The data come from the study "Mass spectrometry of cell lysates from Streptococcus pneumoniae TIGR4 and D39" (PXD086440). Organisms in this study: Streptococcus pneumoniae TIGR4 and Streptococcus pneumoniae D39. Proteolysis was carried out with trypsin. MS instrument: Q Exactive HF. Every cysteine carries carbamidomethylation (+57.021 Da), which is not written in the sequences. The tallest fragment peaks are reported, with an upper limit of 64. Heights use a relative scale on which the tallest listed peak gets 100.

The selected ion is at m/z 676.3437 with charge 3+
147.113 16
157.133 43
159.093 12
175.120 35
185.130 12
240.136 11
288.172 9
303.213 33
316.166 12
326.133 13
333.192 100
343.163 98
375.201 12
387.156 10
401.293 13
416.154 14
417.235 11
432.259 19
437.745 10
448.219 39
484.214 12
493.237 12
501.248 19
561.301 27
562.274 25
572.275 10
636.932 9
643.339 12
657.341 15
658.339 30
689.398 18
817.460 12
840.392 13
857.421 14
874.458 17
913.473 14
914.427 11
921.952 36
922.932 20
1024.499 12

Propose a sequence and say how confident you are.
ALEERPAQEEGQKEEKR
Conf.: almost certain

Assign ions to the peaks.
157.133 a2, 175.120 y1, 185.130 b2, 303.213 y2, 375.201 b7-H2O(2+), 387.156 internal QEE, 432.259 y3, 437.745 y7(2+), 561.301 y4, 689.398 y5, 817.460 y6, 857.421 y14(2+), 874.458 y7, 921.952 y15(2+), 1024.499 b9